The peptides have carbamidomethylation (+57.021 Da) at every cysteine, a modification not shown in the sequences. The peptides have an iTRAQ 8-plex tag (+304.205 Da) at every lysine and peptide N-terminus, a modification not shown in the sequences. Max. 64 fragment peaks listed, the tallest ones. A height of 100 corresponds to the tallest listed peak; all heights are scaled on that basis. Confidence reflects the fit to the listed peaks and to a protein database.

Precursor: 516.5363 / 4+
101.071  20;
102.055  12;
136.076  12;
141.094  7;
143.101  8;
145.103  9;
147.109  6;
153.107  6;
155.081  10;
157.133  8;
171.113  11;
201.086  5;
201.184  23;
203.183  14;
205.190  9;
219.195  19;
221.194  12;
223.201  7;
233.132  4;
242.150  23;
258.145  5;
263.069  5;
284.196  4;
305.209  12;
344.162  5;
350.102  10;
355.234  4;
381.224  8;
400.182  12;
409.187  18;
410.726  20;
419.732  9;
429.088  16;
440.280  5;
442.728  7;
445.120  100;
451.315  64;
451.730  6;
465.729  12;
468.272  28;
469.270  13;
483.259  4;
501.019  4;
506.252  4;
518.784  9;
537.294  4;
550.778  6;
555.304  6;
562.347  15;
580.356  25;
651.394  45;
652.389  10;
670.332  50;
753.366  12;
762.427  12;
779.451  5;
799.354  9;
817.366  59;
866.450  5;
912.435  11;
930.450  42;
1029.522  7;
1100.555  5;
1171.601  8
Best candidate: YSDM[+15.9949]IVAAIQAEK, probability 99%
Molecular formula: C77[13C]14H151N21[15N]2O28S
Calculated monoisotopic mass: 2062.1230 Da
Mass error: -3.3 ppm
Bonds covered: 12 of 12
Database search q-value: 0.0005
Precursor neutral mass: 2062.116 Da
Explained peaks:
m/z 451.32: y1
m/z 817.37: b4
m/z 670.33: b3
m/z 651.39: y3
m/z 930.45: b5
m/z 468.27: b1
m/z 580.36: y2
m/z 242.15: internal IQ
m/z 101.07: immonium Q
m/z 562.35: y2-H2O
m/z 469.27: b1+i
m/z 102.06: immonium E
m/z 753.37: b4-CH4SO
m/z 762.43: y4-NH3
m/z 305.21: intact tag
m/z 136.08: immonium Y
m/z 912.44: b5-H2O
m/z 171.11: internal VA
m/z 652.39: y3+i
m/z 350.10: internal SDM[+15.9949]
m/z 799.35: b4-H2O
m/z 1171.60: b8
m/z 381.22: y4-H2O(2+)
m/z 1029.52: b6
m/z 555.30: b2
m/z 779.45: y4
m/z 263.07: internal DM[+15.9949]
m/z 440.28: a1
m/z 201.09: internal AE
m/z 1100.56: b7
m/z 866.45: b5-CH4SO
m/z 284.20: internal IVA
m/z 355.23: internal IVAA
m/z 537.29: b2-H2O

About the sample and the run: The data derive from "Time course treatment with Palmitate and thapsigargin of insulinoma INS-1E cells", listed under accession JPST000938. Organism of origin: Rattus rattus. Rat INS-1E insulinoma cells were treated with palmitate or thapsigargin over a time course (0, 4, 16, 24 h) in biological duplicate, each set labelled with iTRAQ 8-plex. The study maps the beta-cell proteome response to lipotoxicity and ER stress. Conditions of this sample: material: INS-1E insulinoma cells; strain: INS-1E. Peptides were produced with trypsin as the protease. The peptide ions were fragmented by HCD; the mass spectrometer was LTQ Orbitrap Velos.